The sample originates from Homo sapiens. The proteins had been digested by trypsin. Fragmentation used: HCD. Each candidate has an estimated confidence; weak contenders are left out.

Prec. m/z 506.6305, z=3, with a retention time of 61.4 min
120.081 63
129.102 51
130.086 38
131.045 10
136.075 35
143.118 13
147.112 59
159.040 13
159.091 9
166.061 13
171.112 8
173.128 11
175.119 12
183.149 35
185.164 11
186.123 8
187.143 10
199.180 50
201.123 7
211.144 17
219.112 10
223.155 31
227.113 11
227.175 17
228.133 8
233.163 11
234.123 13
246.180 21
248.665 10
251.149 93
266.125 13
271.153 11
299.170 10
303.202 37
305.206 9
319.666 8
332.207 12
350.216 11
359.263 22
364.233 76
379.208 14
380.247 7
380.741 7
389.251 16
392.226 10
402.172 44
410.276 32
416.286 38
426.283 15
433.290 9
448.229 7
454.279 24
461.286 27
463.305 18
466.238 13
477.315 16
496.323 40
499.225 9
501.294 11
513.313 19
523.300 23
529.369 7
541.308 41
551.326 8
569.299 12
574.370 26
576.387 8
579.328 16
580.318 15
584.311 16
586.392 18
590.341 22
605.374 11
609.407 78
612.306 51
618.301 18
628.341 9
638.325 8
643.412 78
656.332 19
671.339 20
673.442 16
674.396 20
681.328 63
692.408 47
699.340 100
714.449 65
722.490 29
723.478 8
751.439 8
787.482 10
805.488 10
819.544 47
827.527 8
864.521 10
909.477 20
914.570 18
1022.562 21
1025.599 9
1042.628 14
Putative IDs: {"(carb)-DSRPLSPILHIVK": "almost certain, 99%"}
Modified residues: carbamylation on the N-terminus
Calculated mass: 1516.8726 Da
Precursor error: -1.9 ppm
Matched intensity: 44%
Protein match: Protein transport protein Sec24B (SEC24B, O95487)
Position in protein: 1219-1231
Species: Homo sapiens
Neutral mass: 1516.870 Da
Annotation: y(1)-H2O at 129.102 | y(1)-NH3 at 130.086 | a(1) at 131.045 | y(1) at 147.112 | b(1) at 159.040 | y(2) at 246.180 | y(4) 2+ at 248.665 | y(5) 2+ at 305.206 | internal HIV at 350.216 | y(3) at 359.263 | internal ILH at 364.233 | b(3) at 402.172 | y(7) 2+ at 410.276 | internal SRPL at 454.279 | internal PILH at 461.286 | internal LHIV at 463.305 | internal ILHI at 477.315 | y(4) at 496.323 | b(4) at 499.225 | internal PILHI at 574.370 | b(10) 2+ at 580.318 | a(5) at 584.311 | y(5) at 609.407 | b(5) at 612.306 | b(11)-NH3 2+ at 628.341 | internal PILHIV at 673.442 | b(6)-H2O at 681.328 | b(6) at 699.340 | y(6) at 722.490 | y(7) at 819.544 | b(8) at 909.477 | b(9) at 1022.562